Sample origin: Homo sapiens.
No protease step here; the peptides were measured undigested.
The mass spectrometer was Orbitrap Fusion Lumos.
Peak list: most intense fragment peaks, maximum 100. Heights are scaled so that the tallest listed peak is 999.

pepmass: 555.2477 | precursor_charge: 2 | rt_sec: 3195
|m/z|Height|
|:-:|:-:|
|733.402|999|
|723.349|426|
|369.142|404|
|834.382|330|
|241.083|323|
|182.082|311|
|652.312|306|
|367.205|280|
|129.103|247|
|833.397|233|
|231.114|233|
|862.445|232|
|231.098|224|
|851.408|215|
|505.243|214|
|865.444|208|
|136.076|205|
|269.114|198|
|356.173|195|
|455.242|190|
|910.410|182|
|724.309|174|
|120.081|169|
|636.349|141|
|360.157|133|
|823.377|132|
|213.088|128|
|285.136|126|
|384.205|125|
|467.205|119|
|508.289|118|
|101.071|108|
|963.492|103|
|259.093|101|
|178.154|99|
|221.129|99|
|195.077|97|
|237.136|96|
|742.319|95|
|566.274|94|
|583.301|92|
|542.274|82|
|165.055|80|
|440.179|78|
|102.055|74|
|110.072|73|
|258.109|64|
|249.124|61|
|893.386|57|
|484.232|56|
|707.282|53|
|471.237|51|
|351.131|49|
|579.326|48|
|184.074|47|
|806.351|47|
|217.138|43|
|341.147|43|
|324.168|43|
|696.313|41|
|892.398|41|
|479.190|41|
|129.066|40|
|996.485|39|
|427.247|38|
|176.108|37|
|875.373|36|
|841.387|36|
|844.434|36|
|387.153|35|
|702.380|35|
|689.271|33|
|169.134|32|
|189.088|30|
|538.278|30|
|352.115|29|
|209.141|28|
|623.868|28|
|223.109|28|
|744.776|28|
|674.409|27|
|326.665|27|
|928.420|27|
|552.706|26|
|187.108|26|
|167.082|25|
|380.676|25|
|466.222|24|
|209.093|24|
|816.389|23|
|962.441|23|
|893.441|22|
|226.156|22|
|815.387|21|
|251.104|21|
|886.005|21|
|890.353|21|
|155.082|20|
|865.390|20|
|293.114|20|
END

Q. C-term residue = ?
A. That is tyrosine (Y).

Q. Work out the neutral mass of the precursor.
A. In daltons, 1108.481, from (m/z − 1.00728) × 2.

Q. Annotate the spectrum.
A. {"101.071": "Q immonium", "102.055": "a1", "110.072": "H immonium", "120.081": "F immonium", "136.076": "Y immonium", "182.082": "y1", "187.108": "internal VS", "209.141": "internal HV-CO", "231.098": "a2", "237.136": "internal HV", "241.083": "b2-H2O", "251.104": "y2-H2O", "258.109": "internal EQ", "259.093": "b2", "269.114": "y2", "285.136": "internal FH", "324.168": "internal HVS", "356.173": "internal AFH", "369.142": "b3-H2O", "384.205": "internal FHV", "387.153": "b3", "440.179": "b4-H2O", "455.242": "internal AFHV", "471.237": "internal FHVS", "484.232": "internal QAFH", "505.243": "y4", "652.312": "y5", "723.349": "y6", "724.309": "b6-H2O", "742.319": "b6", "823.377": "b7-H2O", "833.397": "y7-H2O", "834.382": "y7-NH3", "841.387": "b7", "851.408": "y7", "910.410": "b8-H2O", "928.420": "b8", "962.441": "y8-H2O"}

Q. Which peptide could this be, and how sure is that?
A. EEQAFHVSY
How sure: almost certain

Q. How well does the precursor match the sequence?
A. m/z calculated: 555.2485. Resulting error: -1.5 ppm.